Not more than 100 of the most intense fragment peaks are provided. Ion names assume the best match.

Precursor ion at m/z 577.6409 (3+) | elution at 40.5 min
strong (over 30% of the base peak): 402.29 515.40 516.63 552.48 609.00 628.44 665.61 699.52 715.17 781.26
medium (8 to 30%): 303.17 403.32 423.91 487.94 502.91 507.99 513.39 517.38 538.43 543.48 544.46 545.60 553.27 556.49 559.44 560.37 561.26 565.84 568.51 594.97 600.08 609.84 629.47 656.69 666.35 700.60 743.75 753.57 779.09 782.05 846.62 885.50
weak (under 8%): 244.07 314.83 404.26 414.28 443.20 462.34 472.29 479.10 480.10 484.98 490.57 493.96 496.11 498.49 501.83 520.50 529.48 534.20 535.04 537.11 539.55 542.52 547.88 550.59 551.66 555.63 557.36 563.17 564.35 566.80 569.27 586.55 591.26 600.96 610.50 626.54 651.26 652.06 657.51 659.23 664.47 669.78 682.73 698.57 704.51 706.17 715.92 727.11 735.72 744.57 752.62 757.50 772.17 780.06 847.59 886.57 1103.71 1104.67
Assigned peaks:
y2 303.17
y3 402.29
y4 515.40
y5 628.44
y6 699.52
y7 846.62
y7++ 423.91
y8++ 487.94
y9 1103.71
y13++ 781.26
b4 414.28
b5 513.39
b7 757.50
b8 885.50
b11++ 609.00
b12++ 665.61
b13++ 715.17
b14++ 779.09
b9-H2O++ 507.99
b11-H2O++ 600.08
b10-H2O++ or y9-H2O++ 543.48
y9++ or b10++ 552.48
y3 13C 403.32
y5 13C 629.47
y6 13C 700.60
y7 13C 847.59
b8 13C 886.57
y9 13C 1104.67
Putative peptide: GLDKVDEQM[+15.9949]ALLVQR
Conf.: confident
PTMs: oxidation on M9; Molecular formula: C73H127N21O25S; Explained intensity: 57%; Bonds covered: 12 of 14; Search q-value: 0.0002; Order not shown by the fragments: G1-L2, D3-K4

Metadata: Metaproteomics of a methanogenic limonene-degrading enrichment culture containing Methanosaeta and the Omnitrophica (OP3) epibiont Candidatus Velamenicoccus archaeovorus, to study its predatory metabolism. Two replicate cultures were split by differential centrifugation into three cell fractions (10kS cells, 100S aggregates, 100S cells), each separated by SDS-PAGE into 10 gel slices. Sample details: run type: fraction series; organism: Methanosaeta and Candidatus Velamenicoccus archaeovorus (enrichment culture); material: cells; medium: methanogenic medium with limonene as carbon source; extract: 10 000 S pellet (10kS cells); fraction: gel slice 01. The sample was digested using trypsin. Fragment spectra were generated by CID and measured on LTQ Orbitrap Velos. MS2 resolution: low (0.5 m/z tolerance).